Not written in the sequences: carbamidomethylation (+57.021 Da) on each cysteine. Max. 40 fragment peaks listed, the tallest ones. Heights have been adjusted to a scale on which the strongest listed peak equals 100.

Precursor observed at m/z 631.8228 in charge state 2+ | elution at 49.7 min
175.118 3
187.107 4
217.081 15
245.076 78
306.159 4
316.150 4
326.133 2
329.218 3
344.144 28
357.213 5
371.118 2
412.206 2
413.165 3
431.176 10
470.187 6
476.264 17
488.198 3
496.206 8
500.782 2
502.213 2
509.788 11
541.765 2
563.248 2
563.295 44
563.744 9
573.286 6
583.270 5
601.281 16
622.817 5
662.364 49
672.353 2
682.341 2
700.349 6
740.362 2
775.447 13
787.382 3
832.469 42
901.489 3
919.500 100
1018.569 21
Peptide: DEVSGLVSGLMR
Est. probability: 99%
Elemental formula: C52H91N15O19S
Precursor error: -2.0 ppm
Neutral mass: 1261.631 Da
Order taken from the database: D1-E2, G9-L10
Identified fragments:
175.118 3 y1
187.107 4 int VS
217.081 15 a2
245.076 78 b2
306.159 4 y2
316.150 4 a3
326.133 2 b3-H2O
329.218 3 ?
344.144 28 b3
357.213 5 int VSGL
371.118 2 ?
412.206 2 ?
413.165 3 b4-H2O
431.176 10 b4
470.187 6 b5-H2O
476.264 17 y4
488.198 3 b5
496.206 8 ?
500.782 2 y10-H2O++
502.213 2 ?
509.788 11 y10++
541.765 2 ?
563.248 2 ?
563.295 44 y5
563.744 9 ?
573.286 6 a6
583.270 5 b6-H2O
601.281 16 b6
622.817 5 precursor-H2O++
662.364 49 y6
672.353 2 a7
682.341 2 b7-H2O
700.349 6 b7
740.362 2 ?
775.447 13 y7
787.382 3 b8
832.469 42 y8
901.489 3 y9-H2O
919.500 100 y9
1018.569 21 y10

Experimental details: The sample: run type: standard. Fragmented using HCD. Origin: chemical peptide synthesis.